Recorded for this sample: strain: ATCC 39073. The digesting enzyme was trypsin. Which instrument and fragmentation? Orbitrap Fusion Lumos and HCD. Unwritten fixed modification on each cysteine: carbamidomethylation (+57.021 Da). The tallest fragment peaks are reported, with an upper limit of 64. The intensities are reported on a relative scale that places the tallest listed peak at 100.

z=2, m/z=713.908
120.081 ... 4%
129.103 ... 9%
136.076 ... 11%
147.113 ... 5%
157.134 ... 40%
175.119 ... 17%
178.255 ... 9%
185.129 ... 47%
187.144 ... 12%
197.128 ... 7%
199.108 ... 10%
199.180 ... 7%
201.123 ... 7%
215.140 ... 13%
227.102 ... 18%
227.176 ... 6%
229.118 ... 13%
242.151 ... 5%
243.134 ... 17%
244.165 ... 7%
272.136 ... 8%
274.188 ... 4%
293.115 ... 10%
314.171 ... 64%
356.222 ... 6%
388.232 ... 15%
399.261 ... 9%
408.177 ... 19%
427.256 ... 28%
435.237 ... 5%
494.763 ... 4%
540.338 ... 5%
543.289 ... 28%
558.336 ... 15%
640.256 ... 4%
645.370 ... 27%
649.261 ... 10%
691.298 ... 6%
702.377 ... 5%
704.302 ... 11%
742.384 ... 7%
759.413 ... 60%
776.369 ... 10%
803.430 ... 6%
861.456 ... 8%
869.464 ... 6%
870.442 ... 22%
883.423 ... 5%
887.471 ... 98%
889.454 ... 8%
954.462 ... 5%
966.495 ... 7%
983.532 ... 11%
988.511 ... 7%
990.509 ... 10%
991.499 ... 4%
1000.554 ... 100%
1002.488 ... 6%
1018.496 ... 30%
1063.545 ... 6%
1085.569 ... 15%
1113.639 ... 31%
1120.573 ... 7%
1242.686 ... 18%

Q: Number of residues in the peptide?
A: Its length is 13 residues.

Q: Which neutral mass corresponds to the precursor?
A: Neutral mass: 1425.801 Da; formula: (m/z − 1.00728) × 2.

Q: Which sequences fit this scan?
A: ALEILQNSGINVR - 99%

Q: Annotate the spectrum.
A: y9 1000.554 | y8 887.471 | b3 314.171 | y7 759.413 | b2 185.129 | a2 157.134 | y10 1113.639 | b4 427.256 | y6 645.370 | y8-NH3 870.442 | y11 1242.686 | y1 175.119 | internal-LE 243.134 | y5 558.336 | y3 388.232 | internal-LE-CO 215.140 | y9-NH3 983.532 | a4 399.261 | internal-IL-CO 199.180 | y7-NH3 742.384 | internal-IL 227.176 | internal-LEI 356.222 | internal-LQ 242.151 | y8-H2O 2+ 435.237 | b5 540.338 | y2 274.188
Probable second peptide in the scan: VEVKPEVQLGPYTGLEVER/3 at m/z 714.72, with b2 229.118 | y6 702.377 | y7 803.430 | y8 966.495 | y9 1063.545